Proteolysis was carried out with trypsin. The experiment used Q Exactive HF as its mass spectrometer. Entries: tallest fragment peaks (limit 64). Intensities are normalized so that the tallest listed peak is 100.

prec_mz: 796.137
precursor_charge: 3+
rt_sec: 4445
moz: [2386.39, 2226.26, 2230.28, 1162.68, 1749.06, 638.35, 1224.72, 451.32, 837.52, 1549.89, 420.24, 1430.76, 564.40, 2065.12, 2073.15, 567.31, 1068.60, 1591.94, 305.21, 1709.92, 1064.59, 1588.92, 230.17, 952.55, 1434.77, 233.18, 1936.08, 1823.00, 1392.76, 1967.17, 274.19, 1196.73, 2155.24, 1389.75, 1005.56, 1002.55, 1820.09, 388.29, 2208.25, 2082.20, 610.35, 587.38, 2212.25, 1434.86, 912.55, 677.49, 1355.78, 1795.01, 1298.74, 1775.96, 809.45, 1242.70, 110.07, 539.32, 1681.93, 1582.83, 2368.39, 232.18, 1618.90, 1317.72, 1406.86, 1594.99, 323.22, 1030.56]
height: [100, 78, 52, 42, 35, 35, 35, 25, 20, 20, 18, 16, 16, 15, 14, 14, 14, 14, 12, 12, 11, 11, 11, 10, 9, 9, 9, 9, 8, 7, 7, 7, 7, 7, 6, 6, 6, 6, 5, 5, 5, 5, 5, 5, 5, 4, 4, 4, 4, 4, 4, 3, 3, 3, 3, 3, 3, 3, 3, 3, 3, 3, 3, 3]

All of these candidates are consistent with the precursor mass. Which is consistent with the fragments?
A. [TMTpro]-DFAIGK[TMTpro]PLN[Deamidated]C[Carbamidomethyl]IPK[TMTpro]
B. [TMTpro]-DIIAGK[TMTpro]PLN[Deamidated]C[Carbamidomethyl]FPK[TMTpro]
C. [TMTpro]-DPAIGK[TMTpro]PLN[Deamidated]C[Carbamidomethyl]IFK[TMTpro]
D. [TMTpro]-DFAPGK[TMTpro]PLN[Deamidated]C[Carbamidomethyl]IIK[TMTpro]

Answer: D, [TMTpro]-DFAPGK[TMTpro]PLN[Deamidated]C[Carbamidomethyl]IIK[TMTpro]. Count of matched b and y ions: 8 for A, 4 for B, 4 for C and 19 for D.

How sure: confident
Identified fragments:
451.32,y1
564.40,y2
677.49,y3
837.52,y4
952.55,y5
1162.68,y7
1594.99,y8
1749.06,y10
1820.09,y11
1967.17,y12
420.24,b1
567.31,b2
638.35,b3
1224.72,b6
1434.86,b8
1549.89,b9
1709.92,b10
1823.00,b11
1936.08,b12
539.32,a2
610.35,a3
1196.73,a6
1406.86,a8
1681.93,a10
1795.01,a11
2386.39,precursor
587.38,internal-PGK[TMTpro]
912.55,internal-PGK[TMTpro]PLN[Deamidated]
305.21,cleaved tag